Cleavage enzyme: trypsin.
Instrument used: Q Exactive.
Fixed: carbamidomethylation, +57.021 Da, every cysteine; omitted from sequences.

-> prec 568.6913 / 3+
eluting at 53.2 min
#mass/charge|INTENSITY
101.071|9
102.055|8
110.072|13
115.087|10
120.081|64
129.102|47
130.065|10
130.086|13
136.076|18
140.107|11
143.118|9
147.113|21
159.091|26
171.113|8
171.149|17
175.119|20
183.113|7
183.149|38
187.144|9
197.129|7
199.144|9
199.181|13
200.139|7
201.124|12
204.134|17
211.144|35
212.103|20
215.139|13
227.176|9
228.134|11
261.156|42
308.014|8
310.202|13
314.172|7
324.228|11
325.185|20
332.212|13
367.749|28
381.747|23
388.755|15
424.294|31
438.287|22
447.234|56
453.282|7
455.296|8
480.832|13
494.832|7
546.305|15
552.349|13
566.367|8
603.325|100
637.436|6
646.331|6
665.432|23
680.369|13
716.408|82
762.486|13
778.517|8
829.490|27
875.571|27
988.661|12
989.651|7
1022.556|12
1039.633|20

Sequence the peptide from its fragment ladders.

The uncharged mass of the precursor at m/z 568.6913 (3+) is 1703.052 Da.

Beginning at water plus a proton (19.018), read the y ions from the C-terminus:
y1 147.113: +128.095 = K
y2 204.134: +57.021 = G
y3 261.156: +57.022 = G
y4 447.234: +186.078 = W
y5 546.305: +99.071 = V
y6 603.325: +57.020 = G
y7 716.408: +113.083 = L/I
y8 829.490: +113.082 = L/I
y10 1039.633: +210.143 = a gap consistent with L/I + P
Mass difference, last y ion to MH+: 664.43 = an unread stretch

b series, N-terminal end first, starting from the mass of a proton (1.007):
b2 211.144: +210.137 = a gap consistent with L/I + P
b3 325.185: +114.041 = N
b5 566.367: +241.182 = a gap consistent with K + L/I
b6 665.432: +99.065 = V
b7 762.486: +97.054 = P
b8 875.571: +113.085 = L/I
b9 988.661: +113.090 = L/I

What the steps support is (210.137 Da)N(241.182 Da)VPLLLGVWGGK; they leave the rest open. I and L are not distinguished.

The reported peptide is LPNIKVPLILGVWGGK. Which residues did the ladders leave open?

The gap of 210.137 is LP, calculated 210.137.
The gap of 241.182 is IK, calculated 241.179.
Peptide mass: 1703.050 Da (calculated).

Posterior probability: 99%
Explained peaks: 129.102 (y1-H2O); 130.086 (y1-NH3); 143.118 (internal LG-CO); 147.113 (y1); 159.091 (Imm-W); 171.113 (internal LG); 183.149 (a2); 197.129 (internal VP); 199.181 (internal LI-CO); 200.139 (internal NI-CO); 204.134 (y2); 211.144 (b2); 212.103 (internal PN); 227.176 (internal LI); 228.134 (internal NI); 261.156 (y3); 324.228 (internal PLI); 325.185 (b3); 381.747 (b7++); 438.287 (b8++); 447.234 (y4); 453.282 (internal PNIK); 455.296 (internal NIKV); 494.832 (b9++); 546.305 (y5); 552.349 (internal PNIKV); 566.367 (b5); 603.325 (y6); 637.436 (a6); 665.432 (b6); 716.408 (y7); 762.486 (b7); 829.490 (y8); 875.571 (b8); 988.661 (b9); 1039.633 (y10)